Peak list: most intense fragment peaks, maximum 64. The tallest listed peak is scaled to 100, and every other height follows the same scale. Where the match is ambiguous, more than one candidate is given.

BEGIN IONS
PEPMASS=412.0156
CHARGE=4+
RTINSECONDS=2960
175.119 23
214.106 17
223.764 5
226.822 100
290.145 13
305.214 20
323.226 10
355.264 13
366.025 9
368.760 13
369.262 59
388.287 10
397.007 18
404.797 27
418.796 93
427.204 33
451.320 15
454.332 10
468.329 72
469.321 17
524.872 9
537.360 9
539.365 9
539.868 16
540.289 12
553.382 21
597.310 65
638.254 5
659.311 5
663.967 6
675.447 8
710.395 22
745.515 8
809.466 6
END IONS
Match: (tmtpro)-K(tmtpro)VVIGLHDR [very high, 99%]
Modifications: a TMTpro tag on the N-terminus and a TMTpro tag on K1 | Precursor mass error: +0.1 ppm | Intensity explained: 60% | Backbone bonds with an ion: 8 of 8 | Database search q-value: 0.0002 | Source protein: Trypsin (Bd2630, Q6MJY6) | Organism: Bdellovibrio bacteriovorus | Neutral mass: 1644.033 Da
Fragment ions: 175.119 y1, 214.106 y3 2+, 290.145 y2, 305.214 tag ion, 369.262 b1 2+, 418.796 b2 2+, 427.204 y3, 468.329 b3 2+, 524.872 b4 2+, 540.289 y4, 553.382 b5 2+, 597.310 y5, 710.395 y6, 809.466 y7

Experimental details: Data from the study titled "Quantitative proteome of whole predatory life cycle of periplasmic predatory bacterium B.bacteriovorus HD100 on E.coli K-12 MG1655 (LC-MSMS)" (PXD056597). The sample was obtained from Bdellovibrio bacteriovorus HD100. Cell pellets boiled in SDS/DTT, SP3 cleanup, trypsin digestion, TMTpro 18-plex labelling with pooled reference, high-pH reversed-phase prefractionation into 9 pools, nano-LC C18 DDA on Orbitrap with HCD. The protease here was trypsin. Spectra were acquired on Orbitrap Fusion Lumos.